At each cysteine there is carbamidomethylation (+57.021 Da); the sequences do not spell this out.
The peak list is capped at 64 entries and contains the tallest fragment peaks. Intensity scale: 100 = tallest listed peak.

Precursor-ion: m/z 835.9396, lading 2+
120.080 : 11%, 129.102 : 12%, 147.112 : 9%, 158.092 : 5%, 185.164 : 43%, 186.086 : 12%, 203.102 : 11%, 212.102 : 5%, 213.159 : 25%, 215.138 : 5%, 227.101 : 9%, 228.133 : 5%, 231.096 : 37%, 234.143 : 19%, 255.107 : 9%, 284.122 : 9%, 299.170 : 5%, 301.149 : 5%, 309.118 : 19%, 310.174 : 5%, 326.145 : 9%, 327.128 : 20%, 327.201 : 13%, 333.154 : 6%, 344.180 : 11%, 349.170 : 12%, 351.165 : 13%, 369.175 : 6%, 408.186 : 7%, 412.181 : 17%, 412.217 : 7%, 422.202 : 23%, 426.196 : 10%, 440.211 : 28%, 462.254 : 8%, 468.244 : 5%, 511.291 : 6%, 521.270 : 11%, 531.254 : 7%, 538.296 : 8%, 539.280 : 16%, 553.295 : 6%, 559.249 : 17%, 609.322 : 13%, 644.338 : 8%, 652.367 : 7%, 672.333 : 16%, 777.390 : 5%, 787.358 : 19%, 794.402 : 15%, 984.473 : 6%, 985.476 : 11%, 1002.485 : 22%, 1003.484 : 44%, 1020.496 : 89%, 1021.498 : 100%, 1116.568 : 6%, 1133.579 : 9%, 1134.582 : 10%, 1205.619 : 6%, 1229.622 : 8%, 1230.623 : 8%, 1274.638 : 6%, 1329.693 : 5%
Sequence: VLNAS[Dehydrated]AIPEGQFIDSK
Confidence: leaning, 80%
Neutral mass: 1669.865 Da
Interpreted peaks:
120.080 : 11% = imm. F, 129.102 : 12% = y1-H2O, 147.112 : 9% = y1, 158.092 : 5% = ?, 185.164 : 43% = a2, 186.086 : 12% = ?, 203.102 : 11% = ?, 212.102 : 5% = internal-AS[Dehydrated]A, 213.159 : 25% = b2, 215.138 : 5% = ?, 227.101 : 9% = ?, 228.133 : 5% = ?, 231.096 : 37% = ?, 234.143 : 19% = y2, 255.107 : 9% = internal-NAS[Dehydrated], 284.122 : 9% = internal-PEG, 299.170 : 5% = internal-LNA, 301.149 : 5% = ?, 309.118 : 19% = ?, 310.174 : 5% = b3-NH3, 326.145 : 9% = internal-NAS[Dehydrated]A, 327.128 : 20% = ?, 327.201 : 13% = b3, 333.154 : 6% = internal-GQF, 344.180 : 11% = ?, 349.170 : 12% = y3, 351.165 : 13% = ?, 369.175 : 6% = ?, 408.186 : 7% = ?, 412.181 : 17% = internal-PEGQ, 412.217 : 7% = ?, 422.202 : 23% = ?, 426.196 : 10% = ?, 440.211 : 28% = ?, 462.254 : 8% = y4, 468.244 : 5% = ?, 511.291 : 6% = ?, 521.270 : 11% = b6-NH3, 531.254 : 7% = ?, 538.296 : 8% = b6, 539.280 : 16% = ?, 553.295 : 6% = ?, 559.249 : 17% = internal-PEGQF, 609.322 : 13% = y5, 644.338 : 8% = ?, 652.367 : 7% = ?, 672.333 : 16% = internal-PEGQFI, 777.390 : 5% = ?, 787.358 : 19% = ?, 794.402 : 15% = y7, 984.473 : 6% = ?, 985.476 : 11% = ?, 1002.485 : 22% = y9-H2O, 1003.484 : 44% = ?, 1020.496 : 89% = y9, 1021.498 : 100% = y9 iso1, 1116.568 : 6% = ?, 1133.579 : 9% = y10, 1134.582 : 10% = y10 iso1, 1205.619 : 6% = ?, 1229.622 : 8% = ?, 1230.623 : 8% = ?, 1274.638 : 6% = ?, 1329.693 : 5% = ?

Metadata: Species: Mus musculus. The sample: strain: C57BL/6J; material: quadriceps muscle; extract: multiplexed kinase inhibitor bead enrichment. Proteolytic enzyme: trypsin. The instrument in this experiment was Q Exactive HF; ions were fragmented by HCD.